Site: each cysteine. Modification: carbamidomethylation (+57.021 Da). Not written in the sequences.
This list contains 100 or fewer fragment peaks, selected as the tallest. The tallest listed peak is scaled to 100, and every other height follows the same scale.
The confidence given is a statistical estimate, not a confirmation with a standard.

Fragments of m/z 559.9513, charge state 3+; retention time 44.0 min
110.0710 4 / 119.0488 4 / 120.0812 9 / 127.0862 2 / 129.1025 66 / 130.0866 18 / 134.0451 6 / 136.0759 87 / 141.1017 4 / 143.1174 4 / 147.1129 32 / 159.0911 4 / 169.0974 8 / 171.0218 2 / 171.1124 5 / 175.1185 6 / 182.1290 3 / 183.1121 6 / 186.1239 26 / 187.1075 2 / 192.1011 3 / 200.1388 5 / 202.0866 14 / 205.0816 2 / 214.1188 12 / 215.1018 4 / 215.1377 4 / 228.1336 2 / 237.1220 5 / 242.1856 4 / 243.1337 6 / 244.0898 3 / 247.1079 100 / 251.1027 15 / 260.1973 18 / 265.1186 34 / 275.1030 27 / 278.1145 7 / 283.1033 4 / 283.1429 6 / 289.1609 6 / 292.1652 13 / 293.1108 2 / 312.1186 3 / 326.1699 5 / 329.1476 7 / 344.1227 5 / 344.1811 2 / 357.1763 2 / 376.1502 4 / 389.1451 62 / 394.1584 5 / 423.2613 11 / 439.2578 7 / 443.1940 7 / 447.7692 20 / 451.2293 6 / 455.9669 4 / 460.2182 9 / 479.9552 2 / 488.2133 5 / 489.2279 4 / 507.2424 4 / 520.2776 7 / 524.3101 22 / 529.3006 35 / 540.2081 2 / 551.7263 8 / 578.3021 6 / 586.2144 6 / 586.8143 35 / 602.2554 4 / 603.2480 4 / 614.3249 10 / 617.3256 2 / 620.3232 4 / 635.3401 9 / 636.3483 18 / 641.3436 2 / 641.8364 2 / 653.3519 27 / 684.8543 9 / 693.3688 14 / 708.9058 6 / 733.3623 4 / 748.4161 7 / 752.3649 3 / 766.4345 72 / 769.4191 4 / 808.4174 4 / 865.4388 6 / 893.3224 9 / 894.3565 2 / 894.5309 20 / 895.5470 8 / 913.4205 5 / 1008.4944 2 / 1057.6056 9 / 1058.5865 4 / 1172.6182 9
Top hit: Q[+0.9840]YNVDYKLETYLK, confident
Molecular formula: C78H116N16O25; Precursor mass error: +1.4 ppm; Matched intensity: 67%; Bonds covered: 11 of 12; Neutral mass: 1676.832 Da
Annotation: y1 = 147.1129; y2 = 260.1973; y3 = 423.2613; y4 = 524.3101; y5 = 653.3519; y6 = 766.4345; y7 = 894.5309; y7^2 = 447.7692; y8^2 = 529.3006; y9 = 1172.6182; y9^2 = 586.8143; y10^2 = 636.3483; y11^2 = 693.3688; b2 = 293.1108; y1-H2O = 129.1025; y1-NH3 = 130.0866; y2-H2O = 242.1856; y5-H2O = 635.3401; y7-NH3^2 = 439.2578; y9-NH3^2 = 578.3021; y11-NH3^2 = 684.8543; b2-H2O = 275.1030; b3-H2O = 389.1451; b4-H2O = 488.2133; b5-H2O = 603.2480; a2 = 265.1186; int NV-CO = 186.1239; int VD-CO = 187.1075; int NV = 214.1188; int VD = 215.1018; int LE-CO = 215.1377; int LE = 243.1337; int YN = 278.1145; int YK = 292.1652; int LET-H2O = 326.1699; int NVD = 329.1476; int LET = 344.1811; int ETY-H2O = 376.1502; int ETY = 394.1584; int LETY = 507.2424; int DYKL = 520.2776; Y immonium = 136.0759

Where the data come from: Sampled organism(s): Homo sapiens. Protein cleavage by trypsin. Note that fragmentation was by HCD.